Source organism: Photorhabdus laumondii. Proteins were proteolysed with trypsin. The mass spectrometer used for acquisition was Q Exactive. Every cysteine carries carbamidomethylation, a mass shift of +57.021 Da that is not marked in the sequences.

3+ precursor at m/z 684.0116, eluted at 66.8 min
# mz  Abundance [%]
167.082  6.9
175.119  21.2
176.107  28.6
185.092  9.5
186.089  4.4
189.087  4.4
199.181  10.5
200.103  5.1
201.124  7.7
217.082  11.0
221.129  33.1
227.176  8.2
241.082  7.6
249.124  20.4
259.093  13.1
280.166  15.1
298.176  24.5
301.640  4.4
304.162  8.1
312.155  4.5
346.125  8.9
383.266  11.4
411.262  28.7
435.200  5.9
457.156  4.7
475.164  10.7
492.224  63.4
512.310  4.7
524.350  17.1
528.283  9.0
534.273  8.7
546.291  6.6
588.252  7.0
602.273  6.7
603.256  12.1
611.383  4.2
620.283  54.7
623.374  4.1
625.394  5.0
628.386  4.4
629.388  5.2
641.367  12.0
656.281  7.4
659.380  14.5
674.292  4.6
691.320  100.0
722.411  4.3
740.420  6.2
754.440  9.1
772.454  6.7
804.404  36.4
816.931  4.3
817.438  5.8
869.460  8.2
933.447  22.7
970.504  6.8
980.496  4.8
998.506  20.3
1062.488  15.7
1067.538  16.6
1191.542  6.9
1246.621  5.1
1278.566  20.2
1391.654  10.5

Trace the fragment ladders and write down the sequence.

The neutral mass of the precursor (m/z 684.0116, 3+) is 2049.013 Da.

y-ion ladder, read starting at the C-terminus, from H2O plus a proton (19.018):
y1 175.119: +156.101 = R
y2 304.162: +129.043 = E
y3 435.200: +131.038 = M
y4 492.224: +57.024 = G
y5 620.283: +128.059 = Q
y6 691.320: +71.037 = A
y7 804.404: +113.084 = L/I
y8 933.447: +129.043 = E
y9 1062.488: +129.041 = E
y10 1191.542: +129.054 = E
y11 1278.566: +87.024 = S
y12 1391.654: +113.088 = L/I
Intact peptide (MH+) less the final y ion: 658.37 = a stretch of undetermined residues

b-ion ladder, read starting at the N-terminus, from a single proton (1.007):
b2 249.124: +248.117 = a gap, perhaps F + T
b ion 546.291: +297.167 = a stretch of undetermined residues
b ion 659.380: +113.089 = L/I
b ion 772.454: +113.074 = L/I
b ion 1246.621: +474.167 = a stretch of undetermined residues

That gives <gap 248.117><gap 297.167>LLSEEELAQGMER; these steps do not settle the rest. Mass does not tell L from I, so L stands for either.

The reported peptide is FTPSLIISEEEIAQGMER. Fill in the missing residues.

FT accounts for the 248.117 gap (calc. 248.116).
PSL accounts for the 297.167 gap (calc. 297.169).
The peptide's calculated mass is 2049.009 Da.

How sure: almost certain, 99%
Explained peaks:
| m/z | ion |
|---|---|
| 691.320 | y6 |
| 492.224 | y4 |
| 620.283 | y5 |
| 804.404 | y7 |
| 221.129 | a2 |
| 411.262 | internal PSLI |
| 298.176 | internal PSL |
| 933.447 | y8 |
| 175.119 | y1 |
| 249.124 | b2 |
| 1278.566 | y11 |
| 524.350 | internal PSLII |
| 1062.488 | y9 |
| 280.166 | internal PSL-H2O |
| 659.380 | b6 |
| 259.093 | internal EE |
| 603.256 | y5-NH3 |
| 641.367 | b6-H2O |
| 217.082 | internal SE |
| 475.164 | internal SEEE |
| 1391.654 | y12 |
| 199.181 | internal LI-CO |
| 185.092 | internal PS |
| 528.283 | b5-H2O |
| 346.125 | internal SEE |
| 227.176 | internal LI |
| 304.162 | y2 |
| 201.124 | internal SL |
| 241.082 | internal EE-H2O |
| 167.082 | internal PS-H2O |
| 1191.542 | y10 |
| 602.273 | y5-H2O |
| 772.454 | b7 |
| 546.291 | b5 |
| 435.200 | y3 |
| 1246.621 | b11 |
| 200.103 | internal AQ |
| 674.292 | y6-NH3 |
| 301.640 | y5-H2O^2 |
| 186.089 | internal QG |
| 189.087 | internal SE-CO |
| 611.383 | internal PSLIIS |